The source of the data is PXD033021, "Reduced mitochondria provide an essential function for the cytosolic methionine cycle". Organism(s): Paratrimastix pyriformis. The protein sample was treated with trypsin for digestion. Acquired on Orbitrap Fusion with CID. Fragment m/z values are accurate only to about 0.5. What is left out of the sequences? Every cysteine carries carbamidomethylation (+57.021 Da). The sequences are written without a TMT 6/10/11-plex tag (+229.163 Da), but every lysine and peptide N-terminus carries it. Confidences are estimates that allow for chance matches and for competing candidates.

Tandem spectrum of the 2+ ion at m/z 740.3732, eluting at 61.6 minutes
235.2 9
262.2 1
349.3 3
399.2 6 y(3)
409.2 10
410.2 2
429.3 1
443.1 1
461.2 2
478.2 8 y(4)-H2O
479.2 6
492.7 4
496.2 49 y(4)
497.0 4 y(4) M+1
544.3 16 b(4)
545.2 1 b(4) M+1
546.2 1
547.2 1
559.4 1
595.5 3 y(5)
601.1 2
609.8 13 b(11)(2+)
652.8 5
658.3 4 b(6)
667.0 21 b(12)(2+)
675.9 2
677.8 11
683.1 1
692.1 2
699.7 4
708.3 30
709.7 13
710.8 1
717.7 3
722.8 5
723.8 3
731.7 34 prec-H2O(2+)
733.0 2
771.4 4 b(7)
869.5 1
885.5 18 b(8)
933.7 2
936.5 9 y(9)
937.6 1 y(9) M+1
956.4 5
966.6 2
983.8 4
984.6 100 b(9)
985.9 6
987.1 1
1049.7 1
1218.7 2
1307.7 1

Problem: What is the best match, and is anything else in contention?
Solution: GAADGGLNVPHNE
Match confidence: 0.99